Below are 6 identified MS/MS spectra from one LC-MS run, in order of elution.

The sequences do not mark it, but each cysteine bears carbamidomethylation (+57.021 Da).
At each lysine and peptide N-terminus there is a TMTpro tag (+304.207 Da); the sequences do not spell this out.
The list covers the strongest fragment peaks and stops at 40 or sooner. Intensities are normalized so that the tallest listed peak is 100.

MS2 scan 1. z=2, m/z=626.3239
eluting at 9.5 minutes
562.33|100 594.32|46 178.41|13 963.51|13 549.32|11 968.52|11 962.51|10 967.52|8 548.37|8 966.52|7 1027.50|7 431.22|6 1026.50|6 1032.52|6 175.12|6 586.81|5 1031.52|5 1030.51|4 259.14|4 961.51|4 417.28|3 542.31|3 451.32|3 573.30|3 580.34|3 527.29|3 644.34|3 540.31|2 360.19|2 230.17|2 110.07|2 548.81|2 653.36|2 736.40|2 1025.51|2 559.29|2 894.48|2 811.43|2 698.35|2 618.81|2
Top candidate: M[Oxidation]M[Oxidation]YLTTR
Match probability: 90%
Mods: oxidation on M1 and oxidation on M2
Protein match: Protein PALS2 (PALS2, Q9NZW5)
Taxon: Homo sapiens
Observed mass: 1250.633 Da
Peak annotations:
175.12 y1
259.14 y2-NH3
360.19 y3-NH3
594.32 parent-CH4SO^2
653.36 y5
698.35 b3-CH4SO
736.40 y6-CH4SO
811.43 b4-CH4SO

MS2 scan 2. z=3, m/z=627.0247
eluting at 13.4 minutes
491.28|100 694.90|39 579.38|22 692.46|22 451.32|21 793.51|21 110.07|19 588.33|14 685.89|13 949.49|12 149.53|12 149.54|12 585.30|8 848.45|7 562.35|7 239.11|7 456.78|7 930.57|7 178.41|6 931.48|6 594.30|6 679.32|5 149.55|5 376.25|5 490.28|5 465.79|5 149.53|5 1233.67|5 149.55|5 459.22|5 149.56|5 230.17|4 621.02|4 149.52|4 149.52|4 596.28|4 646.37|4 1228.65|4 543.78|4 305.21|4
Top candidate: ADPPYTHTIQK
Match probability: 99%
Mods: only the fixed ones
Protein match: Epidermal growth factor receptor kinase substrate 8 (EPS8, Q12929)
Taxon: Homo sapiens
Observed mass: 1878.052 Da
Peak annotations:
110.07 immonium H
239.11 TH internal
305.21 tag ion
376.25 b1
451.32 y1
456.78 y5-H2O^2
459.22 PPYT internal
465.79 y5^2
491.28 b2
543.78 b7^2
562.35 y2-NH3
579.38 y2
585.30 b8-H2O^2
588.33 b3
594.30 b8^2
596.28 PPYTH internal
621.02 parent-H2O^3
646.37 y8^2
685.89 y9-H2O^2
692.46 y3
694.90 y9^2
793.51 y4
848.45 b5
930.57 y5
931.48 b6-H2O
949.49 b6

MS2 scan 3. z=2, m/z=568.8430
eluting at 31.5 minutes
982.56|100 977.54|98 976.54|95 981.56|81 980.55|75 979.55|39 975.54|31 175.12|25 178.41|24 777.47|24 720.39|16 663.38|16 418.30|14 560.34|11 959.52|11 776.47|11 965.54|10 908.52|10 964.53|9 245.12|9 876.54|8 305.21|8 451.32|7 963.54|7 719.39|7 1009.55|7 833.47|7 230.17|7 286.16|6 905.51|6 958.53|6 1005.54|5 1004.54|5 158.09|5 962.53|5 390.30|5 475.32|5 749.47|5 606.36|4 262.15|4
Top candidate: LGMGLVSR
Match probability: 90%
Mods: only the fixed ones
Protein match: ADP-ribosylation factor GTPase-activating protein 2 (ARFGAP2, Q8N6H7)
Taxon: Homo sapiens
Observed mass: 1135.671 Da
Peak annotations:
158.09 y1-NH3
175.12 y1
245.12 y2-NH3
262.15 y2
305.21 tag ion
390.30 a1
418.30 b1
475.32 b2
606.36 b3
663.38 b4
719.39 y7
776.47 b5

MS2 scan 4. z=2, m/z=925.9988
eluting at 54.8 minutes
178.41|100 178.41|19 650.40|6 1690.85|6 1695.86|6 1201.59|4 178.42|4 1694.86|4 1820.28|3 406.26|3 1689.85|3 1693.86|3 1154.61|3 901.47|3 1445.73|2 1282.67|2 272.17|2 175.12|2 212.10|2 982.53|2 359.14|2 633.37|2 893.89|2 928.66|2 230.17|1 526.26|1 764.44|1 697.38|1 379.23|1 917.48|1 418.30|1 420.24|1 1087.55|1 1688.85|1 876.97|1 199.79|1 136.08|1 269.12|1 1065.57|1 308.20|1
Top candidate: TYQGFWNPPLAPR
Match probability: 99%
Mods: only the fixed ones
Protein match: Receptor-type tyrosine-protein phosphatase kappa (PTPRK, Q15262)
Taxon: Homo sapiens
Observed mass: 1849.983 Da
Peak annotations:
136.08 immonium Y
175.12 y1
272.17 y2
406.26 b1
633.37 y6-NH3
650.40 y6
697.38 b3
764.44 y7
901.47 b5
917.48 parent-NH3^2
1087.55 b6
1154.61 y10
1201.59 b7
1282.67 y11
1445.73 y12

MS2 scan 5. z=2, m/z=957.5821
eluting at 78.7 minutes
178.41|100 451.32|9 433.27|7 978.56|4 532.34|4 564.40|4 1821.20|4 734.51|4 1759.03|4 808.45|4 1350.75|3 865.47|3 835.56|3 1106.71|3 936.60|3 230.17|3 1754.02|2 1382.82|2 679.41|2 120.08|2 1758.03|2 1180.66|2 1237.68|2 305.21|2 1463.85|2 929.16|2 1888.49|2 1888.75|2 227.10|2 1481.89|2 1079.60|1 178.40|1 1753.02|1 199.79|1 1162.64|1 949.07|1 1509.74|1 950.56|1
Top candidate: QVFEGLTTGLLK
Match probability: 99%
Mods: only the fixed ones
Protein match: S phase cyclin A-associated protein in the endoplasmic reticulum (SCAPER, Q9BY12)
Taxon: Homo sapiens
Observed mass: 1913.150 Da
Peak annotations:
120.08 immonium F
305.21 tag ion
433.27 b1
451.32 y1
532.34 b2
564.40 y2
679.41 b3
734.51 y4
808.45 b4
835.56 y5
865.47 b5
936.60 y6
949.07 parent-NH3^2
950.56 a6
978.56 b6
1079.60 b7
1106.71 y8
1162.64 b8-H2O
1180.66 b8
1237.68 b9
1350.75 b10
1382.82 y10
1463.85 b11
1481.89 y11

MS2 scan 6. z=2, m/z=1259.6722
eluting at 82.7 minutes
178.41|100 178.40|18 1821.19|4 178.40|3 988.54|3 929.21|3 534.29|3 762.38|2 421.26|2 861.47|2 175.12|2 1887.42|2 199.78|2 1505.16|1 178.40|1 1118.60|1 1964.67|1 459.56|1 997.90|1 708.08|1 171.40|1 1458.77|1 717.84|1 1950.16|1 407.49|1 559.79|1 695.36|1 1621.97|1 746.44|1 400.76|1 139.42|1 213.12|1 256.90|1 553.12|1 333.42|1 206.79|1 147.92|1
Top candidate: NDVLDSLGISPDLLPEDFVR
Match probability: 90%
Mods: only the fixed ones
Protein match: SUMO-activating enzyme subunit 1 (SAE1, Q9UBE0)
Taxon: Homo sapiens
Observed mass: 2517.330 Da
Peak annotations:
175.12 y1
421.26 y3
534.29 b2
746.44 b4
762.38 y6
861.47 b5
988.54 y8
1118.60 b8

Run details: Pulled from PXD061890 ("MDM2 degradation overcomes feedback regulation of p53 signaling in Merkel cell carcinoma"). Source species: Homo sapiens. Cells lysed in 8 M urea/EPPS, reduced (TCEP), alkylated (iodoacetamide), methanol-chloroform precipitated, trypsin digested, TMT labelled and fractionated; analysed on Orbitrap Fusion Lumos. Digestion was done with trypsin. Spectra from Orbitrap Fusion Lumos, fragmentation method HCD.